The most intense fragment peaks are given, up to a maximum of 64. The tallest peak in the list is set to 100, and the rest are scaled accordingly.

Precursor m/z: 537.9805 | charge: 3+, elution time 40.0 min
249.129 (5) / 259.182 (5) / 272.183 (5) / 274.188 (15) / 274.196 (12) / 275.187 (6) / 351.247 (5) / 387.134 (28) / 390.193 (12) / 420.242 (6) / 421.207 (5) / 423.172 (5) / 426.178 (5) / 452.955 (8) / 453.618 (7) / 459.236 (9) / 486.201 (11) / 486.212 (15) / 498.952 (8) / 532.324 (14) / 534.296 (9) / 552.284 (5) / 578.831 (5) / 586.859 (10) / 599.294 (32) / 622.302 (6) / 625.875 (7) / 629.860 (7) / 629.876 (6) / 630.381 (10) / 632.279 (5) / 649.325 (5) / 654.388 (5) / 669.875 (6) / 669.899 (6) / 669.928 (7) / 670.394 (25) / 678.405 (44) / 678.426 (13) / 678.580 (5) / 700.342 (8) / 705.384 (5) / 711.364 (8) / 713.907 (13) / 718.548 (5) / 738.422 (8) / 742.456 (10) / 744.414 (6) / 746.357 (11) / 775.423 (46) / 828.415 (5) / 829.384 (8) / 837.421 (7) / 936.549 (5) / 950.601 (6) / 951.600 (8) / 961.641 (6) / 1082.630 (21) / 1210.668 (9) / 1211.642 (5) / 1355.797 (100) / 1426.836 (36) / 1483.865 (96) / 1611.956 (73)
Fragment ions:
* 274.188 = y2
* 420.242 = b9-H2O++
* 532.324 = precursor-NH3+++
* 629.860 = y11++
* 669.875 = b13++
* 678.405 = y12++
* 713.907 = y13++
* 738.422 = y6-NH3
* 744.414 = b8
* 936.549 = b10-H2O
* 950.601 = y8-NH3
* 1355.797 = y12
* 1426.836 = y13
* 1483.865 = y14
* 1611.956 = precursor
Top hit: KGAPSGFVLPIRDVR
Confidence: 0.90
Chemical formula: C73H122N22O19; Theoretical neutral mass: 1610.9257 Da; Share of listed intensity explained: 48%; Measured neutral mass: 1610.920 Da

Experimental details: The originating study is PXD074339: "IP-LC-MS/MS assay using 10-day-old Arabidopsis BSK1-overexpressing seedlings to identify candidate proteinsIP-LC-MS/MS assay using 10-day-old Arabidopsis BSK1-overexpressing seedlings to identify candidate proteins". Species of origin: Arabidopsis thaliana. Sample conditions: material: seedlings; time: 10 days; extract: anti-GFP immunoprecipitation. Digestion was done with trypsin. Instrument: timsTOF Pro, CID.